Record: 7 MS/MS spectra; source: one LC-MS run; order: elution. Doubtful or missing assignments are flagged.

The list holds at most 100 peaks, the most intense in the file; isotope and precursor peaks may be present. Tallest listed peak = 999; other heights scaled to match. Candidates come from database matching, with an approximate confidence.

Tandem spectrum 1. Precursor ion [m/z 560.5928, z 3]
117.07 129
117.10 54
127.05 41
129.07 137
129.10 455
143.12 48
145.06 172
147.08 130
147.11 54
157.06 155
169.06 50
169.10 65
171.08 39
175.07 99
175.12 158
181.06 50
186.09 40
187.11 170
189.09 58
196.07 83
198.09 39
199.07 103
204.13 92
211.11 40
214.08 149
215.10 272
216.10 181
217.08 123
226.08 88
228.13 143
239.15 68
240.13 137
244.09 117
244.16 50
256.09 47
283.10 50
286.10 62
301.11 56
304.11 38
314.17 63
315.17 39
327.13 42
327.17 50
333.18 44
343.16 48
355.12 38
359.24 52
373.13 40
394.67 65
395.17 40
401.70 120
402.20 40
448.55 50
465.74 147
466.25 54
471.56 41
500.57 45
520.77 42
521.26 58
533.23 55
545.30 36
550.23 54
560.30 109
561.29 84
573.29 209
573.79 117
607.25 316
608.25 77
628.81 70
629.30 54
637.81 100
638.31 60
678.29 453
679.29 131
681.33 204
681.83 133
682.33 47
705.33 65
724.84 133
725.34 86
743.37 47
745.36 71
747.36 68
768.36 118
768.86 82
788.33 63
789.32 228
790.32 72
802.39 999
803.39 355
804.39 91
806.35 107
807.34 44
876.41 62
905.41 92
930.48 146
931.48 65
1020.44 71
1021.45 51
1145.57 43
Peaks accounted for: a(2) 117.07 | b(2)-H2O 127.05 | b(2) 145.06 | y(1) 175.12 | b(3)-H2O 214.08 | SSE-H2O internal 286.10 | b(4)-H2O 301.11 | SSE internal 304.11 | y(3) 359.24 | y(6)^2 401.70 | y(6)^2+i 402.20 | y(7)^2 465.74 | y(7)^2+i 466.25 | y(8)-H2O^2 520.77 | y(8)-NH3^2 521.26 | y(4) 545.30 | y(9)^2 573.29 | y(9)^2+i 573.79 | y(10)-H2O^2 628.81 | y(10)-H2O^2+i 629.30 | y(10)^2 637.81 | y(10)^2+i 638.31 | y(11)^2 681.33 | y(11)^2+i 681.83 | y(11)^2+2i 682.33 | y(5) 705.33 | y(12)^2 724.84 | y(12)^2+i 725.34 | y(13)^2 768.36 | y(13)^2+i 768.86 | y(6) 802.39 | y(6)+i 803.39 | y(6)+2i 804.39 | y(7) 930.48 | y(7)+i 931.48 | y(9) 1145.57
Suggested sequence: GSSSSESQKPC(+57.02)E(+57.02)ALR (fairly confident, 90%)

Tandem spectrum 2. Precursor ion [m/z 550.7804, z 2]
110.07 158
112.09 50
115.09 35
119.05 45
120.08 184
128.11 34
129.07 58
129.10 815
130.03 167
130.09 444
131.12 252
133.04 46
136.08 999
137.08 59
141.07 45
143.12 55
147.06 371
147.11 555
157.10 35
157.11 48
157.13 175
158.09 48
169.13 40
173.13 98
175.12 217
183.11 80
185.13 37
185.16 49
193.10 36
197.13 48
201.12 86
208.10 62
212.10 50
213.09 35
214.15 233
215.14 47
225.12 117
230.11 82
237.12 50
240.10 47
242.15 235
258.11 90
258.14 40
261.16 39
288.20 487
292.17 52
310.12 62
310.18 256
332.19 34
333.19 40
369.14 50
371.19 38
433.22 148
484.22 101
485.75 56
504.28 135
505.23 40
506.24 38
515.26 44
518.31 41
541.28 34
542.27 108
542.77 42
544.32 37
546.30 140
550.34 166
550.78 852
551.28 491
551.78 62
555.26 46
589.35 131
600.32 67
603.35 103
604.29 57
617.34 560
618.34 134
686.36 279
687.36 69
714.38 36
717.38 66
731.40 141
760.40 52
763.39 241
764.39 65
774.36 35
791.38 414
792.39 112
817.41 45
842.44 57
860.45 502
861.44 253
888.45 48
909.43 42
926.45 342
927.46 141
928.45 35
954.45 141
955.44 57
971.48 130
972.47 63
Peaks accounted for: imm. R-NH3 112.09 | imm. F 120.08 | y(1)-H2O 129.10 | y(1)-NH3 130.09 | imm. Y 136.08 | imm. Y+i 137.08 | y(1) 147.11 | y(2)-H2O 292.17 | y(2) 310.18 | b(3) 433.22 | y(3) 484.22 | a(4) 518.31 | prec-NH3^2 542.27 | prec-NH3^2+i 542.77 | b(4) 546.30 | prec^2 550.78 | prec^2+i 551.28 | prec^2+2i 551.78 | y(4) 555.26 | a(5) 589.35 | b(5)-NH3 600.32 | b(5) 617.34 | b(5)+i 618.34 | a(6) 763.39 | a(6)+i 764.39 | b(6)-NH3 774.36 | b(6) 791.38 | b(6)+i 792.39 | a(7) 926.45 | a(7)+i 927.46 | b(7) 954.45 | b(7)+i 955.44
Suggested sequence: RFEIAC(+71.04)YK (fairly confident, 90%)

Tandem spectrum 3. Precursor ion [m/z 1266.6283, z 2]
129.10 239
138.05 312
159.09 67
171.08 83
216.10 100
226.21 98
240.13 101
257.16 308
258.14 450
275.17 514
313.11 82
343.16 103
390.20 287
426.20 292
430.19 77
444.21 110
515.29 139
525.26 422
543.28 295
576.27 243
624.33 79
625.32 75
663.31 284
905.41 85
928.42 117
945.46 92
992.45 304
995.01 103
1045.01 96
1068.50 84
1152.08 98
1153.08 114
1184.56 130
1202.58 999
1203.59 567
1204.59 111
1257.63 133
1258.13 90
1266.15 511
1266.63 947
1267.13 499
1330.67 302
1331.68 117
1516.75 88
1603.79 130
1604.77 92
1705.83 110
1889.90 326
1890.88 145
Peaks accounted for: y(1)-H2O 129.10 | imm. W 159.09 | NT internal 216.10 | y(2)-H2O 257.16 | y(2)-NH3 258.14 | y(2) 275.17 | b(3) 343.16 | y(3) 390.20 | b(4)-H2O 426.20 | DNTV internal 430.19 | b(4) 444.21 | a(5) 515.29 | b(5)-H2O 525.26 | b(5) 543.28 | y(4) 576.27 | b(6)-H2O 624.33 | b(6)-NH3 625.32 | y(5) 663.31 | y(7) 905.41 | y(16)^2 945.46 | y(8) 992.45 | y(17)^2 995.01 | y(20)^2 1152.08 | b(11)-NH3 1184.56 | y(10) 1202.58 | y(10)+i 1203.59 | y(10)+2i 1204.59 | prec-NH3^2 1257.63 | prec-NH3^2+i 1258.13 | y(11) 1330.67 | y(11)+i 1331.68 | y(12) 1516.75 | y(13) 1603.79 | y(16) 1889.90
Suggested sequence: LDNTVVGQTSWKPISNQSWDQK with an M+1 precursor (fairly confident, 90%)

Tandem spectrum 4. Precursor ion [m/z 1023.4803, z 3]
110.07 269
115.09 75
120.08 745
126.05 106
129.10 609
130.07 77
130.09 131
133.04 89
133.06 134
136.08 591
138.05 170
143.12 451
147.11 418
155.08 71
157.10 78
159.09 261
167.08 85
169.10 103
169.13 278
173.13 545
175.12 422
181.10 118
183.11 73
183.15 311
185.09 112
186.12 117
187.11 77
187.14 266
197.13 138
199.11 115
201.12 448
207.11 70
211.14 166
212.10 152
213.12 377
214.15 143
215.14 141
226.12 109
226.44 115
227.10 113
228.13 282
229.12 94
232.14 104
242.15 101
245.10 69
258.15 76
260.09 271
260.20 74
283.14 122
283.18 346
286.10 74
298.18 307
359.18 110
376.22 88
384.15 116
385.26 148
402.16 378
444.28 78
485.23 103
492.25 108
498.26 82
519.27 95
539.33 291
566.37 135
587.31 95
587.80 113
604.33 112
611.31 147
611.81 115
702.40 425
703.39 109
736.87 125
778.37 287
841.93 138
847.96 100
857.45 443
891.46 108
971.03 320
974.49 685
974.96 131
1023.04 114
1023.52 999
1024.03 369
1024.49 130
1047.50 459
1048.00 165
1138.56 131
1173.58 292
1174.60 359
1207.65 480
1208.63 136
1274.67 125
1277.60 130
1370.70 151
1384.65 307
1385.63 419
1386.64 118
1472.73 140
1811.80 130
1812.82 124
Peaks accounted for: imm. F 120.08 | imm. C(cam) 133.04 | imm. Y 136.08 | y(1) 175.12 | y(2) 232.14 | b(3) 260.09 | PGK internal 283.18 | b(5)-H2O 384.15 | b(5) 402.16 | y(5) 539.33 | y(6) 702.40 | y(18)^2 1047.50 | y(18)^2+i 1048.00 | y(10) 1138.56 | y(22)^2 1277.60 | y(15) 1811.80
Suggested sequence: SGDAAIVDM(+15.99)VPGKPMC(+57.02)VE(+57.02)SFSDYPPLGR (doubtful, 20%); or SGDAAIVDM(+15.99)VPGKPM(+57.02)C(+57.02)VESFSDYPPLGR (doubtful, 5%); or SGDAAIVDM(+15.99)VPGK(+57.02)PMC(+57.02)VESFSDYPPLGR (doubtful, 5%); or another sequence or form (leaning, 70%)
Too few site-determining ions to place the modification firmly.

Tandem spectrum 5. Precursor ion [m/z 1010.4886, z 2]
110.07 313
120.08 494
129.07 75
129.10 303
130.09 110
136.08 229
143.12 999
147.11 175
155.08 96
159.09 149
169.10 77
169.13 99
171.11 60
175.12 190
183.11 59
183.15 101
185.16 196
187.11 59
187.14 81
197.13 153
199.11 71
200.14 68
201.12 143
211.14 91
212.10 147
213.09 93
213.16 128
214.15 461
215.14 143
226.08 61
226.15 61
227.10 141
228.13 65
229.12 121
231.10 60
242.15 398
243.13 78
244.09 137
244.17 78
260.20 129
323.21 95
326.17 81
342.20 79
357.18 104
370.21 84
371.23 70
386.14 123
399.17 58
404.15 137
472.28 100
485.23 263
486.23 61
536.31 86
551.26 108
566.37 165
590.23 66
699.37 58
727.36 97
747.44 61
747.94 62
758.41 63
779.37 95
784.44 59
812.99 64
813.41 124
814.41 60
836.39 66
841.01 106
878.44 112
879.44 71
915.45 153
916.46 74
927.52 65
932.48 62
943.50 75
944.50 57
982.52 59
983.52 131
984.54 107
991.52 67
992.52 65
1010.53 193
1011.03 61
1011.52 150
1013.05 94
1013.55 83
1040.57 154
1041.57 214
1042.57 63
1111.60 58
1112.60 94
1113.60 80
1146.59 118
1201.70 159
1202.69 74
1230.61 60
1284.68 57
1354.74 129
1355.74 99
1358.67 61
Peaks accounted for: imm. F 120.08 | y(1)-H2O 129.10 | y(1)-NH3 130.09 | imm. Y 136.08 | a(1) 143.12 | y(1) 147.11 | b(1) 171.11 | a(2) 214.15 | b(2) 242.15 | y(2) 260.20 | QDL internal 357.18 | b(3) 370.21 | y(3)-H2O 371.23 | b(4) 485.23 | b(4)+i 486.23 | y(4) 536.31 | y(5) 699.37 | b(6) 727.36 | y(6) 813.41 | y(6)+i 814.41 | y(8) 983.52 | y(9) 1146.59
Suggested sequence: (+57.02)-IAQDLEM(+15.99)YGINYFEIK (fairly confident, 90%)

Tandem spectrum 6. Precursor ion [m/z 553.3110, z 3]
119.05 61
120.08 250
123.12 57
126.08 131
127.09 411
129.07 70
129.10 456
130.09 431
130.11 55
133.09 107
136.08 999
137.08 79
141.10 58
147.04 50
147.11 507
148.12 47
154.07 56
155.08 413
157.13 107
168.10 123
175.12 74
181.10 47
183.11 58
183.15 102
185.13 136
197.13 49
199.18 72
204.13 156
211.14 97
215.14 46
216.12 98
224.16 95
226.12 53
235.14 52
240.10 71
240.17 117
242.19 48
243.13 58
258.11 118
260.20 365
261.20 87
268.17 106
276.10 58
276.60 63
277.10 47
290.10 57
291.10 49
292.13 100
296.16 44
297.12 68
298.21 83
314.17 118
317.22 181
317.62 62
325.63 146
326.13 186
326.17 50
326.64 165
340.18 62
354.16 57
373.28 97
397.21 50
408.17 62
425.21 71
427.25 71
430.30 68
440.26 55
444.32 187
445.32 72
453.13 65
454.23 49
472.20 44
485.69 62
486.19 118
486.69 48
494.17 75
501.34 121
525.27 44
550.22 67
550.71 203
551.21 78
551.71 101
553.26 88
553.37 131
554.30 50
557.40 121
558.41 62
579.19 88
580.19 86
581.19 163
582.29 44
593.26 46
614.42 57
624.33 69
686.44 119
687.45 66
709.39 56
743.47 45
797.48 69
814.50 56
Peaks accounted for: a(2) 127.09 | y(1)-H2O 129.10 | y(1)-NH3 130.09 | y(1)-H2O+i 130.11 | imm. Y 136.08 | imm. Y+i 137.08 | y(1) 147.11 | y(1)+i 148.12 | b(2) 155.08 | a(3) 240.17 | y(2)-H2O 242.19 | y(2) 260.20 | y(2)+i 261.20 | b(3) 268.17 | EIA-H2O internal 296.16 | IAI internal 298.21 | EIA internal 314.17 | y(3) 373.28 | PIE(+57.02) internal 397.21 | EIAI internal 427.25 | y(4) 444.32 | y(4)+i 445.32 | b(4) 454.23 | PIE(+57.02)Q internal 525.27 | y(5) 557.40 | y(5)+i 558.41 | b(5) 582.29 | PIE(+57.02)QV internal 624.33 | y(6) 686.44 | y(6)+i 687.45 | y(7)-NH3 797.48 | y(7) 814.50
Suggested sequence: GPIE(+57.02)QVYQEIAILK (leaning, 65%); or (+57.02)-GPIEQVYQEIAILK (doubtful, 5%); or another sequence or form (doubtful, 30%)
Too few site-determining ions to place the modification firmly.

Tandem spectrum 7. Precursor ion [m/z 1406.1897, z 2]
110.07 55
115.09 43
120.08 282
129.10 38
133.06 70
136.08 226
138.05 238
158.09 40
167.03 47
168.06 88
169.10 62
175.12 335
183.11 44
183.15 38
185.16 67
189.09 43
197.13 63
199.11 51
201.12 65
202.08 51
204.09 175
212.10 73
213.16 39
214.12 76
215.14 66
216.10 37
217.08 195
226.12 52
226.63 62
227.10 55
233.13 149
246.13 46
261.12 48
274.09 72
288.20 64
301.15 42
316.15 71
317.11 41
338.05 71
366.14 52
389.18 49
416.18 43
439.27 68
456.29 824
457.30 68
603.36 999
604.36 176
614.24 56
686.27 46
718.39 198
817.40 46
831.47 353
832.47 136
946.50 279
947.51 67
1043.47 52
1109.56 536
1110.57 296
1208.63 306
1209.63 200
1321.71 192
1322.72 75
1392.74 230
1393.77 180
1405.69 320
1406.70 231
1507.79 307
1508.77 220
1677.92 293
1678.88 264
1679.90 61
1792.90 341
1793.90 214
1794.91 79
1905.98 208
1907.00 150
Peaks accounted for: imm. F 120.08 | imm. Y 136.08 | y(1)-NH3 158.09 | PA internal 169.10 | y(1) 175.12 | LV-CO internal 185.16 | a(2) 189.09 | NS internal 202.08 | LV internal 213.16 | VN internal 214.12 | b(2) 217.08 | y(2) 288.20 | VNS internal 301.15 | b(3) 316.15 | NSD internal 317.11 | VNSD internal 416.18 | y(4)-NH3 439.27 | y(4) 456.29 | y(4)+i 457.30 | y(5) 603.36 | y(5)+i 604.36 | b(6)-H2O 614.24 | y(6) 718.39 | y(7) 831.47 | y(7)+i 832.47 | y(8) 946.50 | y(8)+i 947.51 | y(9) 1109.56 | y(9)+i 1110.57 | y(10) 1208.63 | y(10)+i 1209.63 | y(11) 1321.71 | y(11)+i 1322.72 | y(12) 1392.74 | y(13) 1507.79 | y(16) 1792.90 | y(16)+i 1793.90 | y(16)+2i 1794.91 | y(17) 1905.98 | y(17)+i 1907.00
Suggested sequence: SEVNSDC(+57.02)LLDGLDALVYDLDFPALR with an M+1 precursor (confident, 99%)

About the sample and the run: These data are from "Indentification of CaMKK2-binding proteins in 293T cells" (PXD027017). Species: Homo sapiens. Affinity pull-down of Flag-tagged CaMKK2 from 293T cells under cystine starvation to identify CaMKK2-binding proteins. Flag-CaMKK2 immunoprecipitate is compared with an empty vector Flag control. The sample: strain: HEK293T; material: cells; genotype: overexpression of Flag-CaMKK2; treatment: pull-down with bait Flag-CaMKK2; extract: anti-Flag immunoprecipitate. Peptides were generated by digestion with trypsin. Acquisition: HCD on Q Exactive.